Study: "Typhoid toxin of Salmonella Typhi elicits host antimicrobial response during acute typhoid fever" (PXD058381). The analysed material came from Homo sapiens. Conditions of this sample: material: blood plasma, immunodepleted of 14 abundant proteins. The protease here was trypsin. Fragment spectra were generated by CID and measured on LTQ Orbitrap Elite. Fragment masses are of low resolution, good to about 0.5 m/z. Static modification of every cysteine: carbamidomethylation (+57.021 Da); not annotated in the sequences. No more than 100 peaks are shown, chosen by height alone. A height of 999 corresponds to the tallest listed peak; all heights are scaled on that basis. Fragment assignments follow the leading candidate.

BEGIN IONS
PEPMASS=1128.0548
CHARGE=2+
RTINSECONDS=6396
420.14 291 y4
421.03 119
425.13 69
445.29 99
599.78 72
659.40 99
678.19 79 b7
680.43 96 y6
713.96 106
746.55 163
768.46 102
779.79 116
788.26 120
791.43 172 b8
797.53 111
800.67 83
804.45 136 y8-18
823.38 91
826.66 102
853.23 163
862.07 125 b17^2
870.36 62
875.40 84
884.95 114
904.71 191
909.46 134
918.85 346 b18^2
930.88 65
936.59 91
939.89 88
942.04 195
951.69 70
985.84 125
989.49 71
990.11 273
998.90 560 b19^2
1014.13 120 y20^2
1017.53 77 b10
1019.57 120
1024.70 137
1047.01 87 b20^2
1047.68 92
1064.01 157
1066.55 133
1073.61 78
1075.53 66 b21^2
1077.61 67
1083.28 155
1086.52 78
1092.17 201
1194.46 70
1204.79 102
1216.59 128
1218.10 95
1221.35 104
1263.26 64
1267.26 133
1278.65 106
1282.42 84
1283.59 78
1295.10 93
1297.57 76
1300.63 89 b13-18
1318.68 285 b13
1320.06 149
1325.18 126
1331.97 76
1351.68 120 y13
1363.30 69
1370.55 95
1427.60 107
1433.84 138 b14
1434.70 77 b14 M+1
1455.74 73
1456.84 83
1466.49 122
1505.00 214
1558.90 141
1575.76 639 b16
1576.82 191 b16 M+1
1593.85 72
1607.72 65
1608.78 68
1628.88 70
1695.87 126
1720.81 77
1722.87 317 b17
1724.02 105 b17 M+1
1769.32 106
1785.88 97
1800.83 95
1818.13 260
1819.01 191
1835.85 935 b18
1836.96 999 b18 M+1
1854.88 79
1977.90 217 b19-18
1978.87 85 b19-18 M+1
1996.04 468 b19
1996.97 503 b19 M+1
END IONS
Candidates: {"EVGTPHGIILDSVDAAFICPGS": "99%"}
Error: +0.5 ppm
Bond coverage: 13 of 21
From protein: Hemopexin (HPX, P02790)
Position in protein: 348-369
Observed mass: 2254.095 Da
Order not shown by the fragments: E1-V2, G3-G7, D11-V13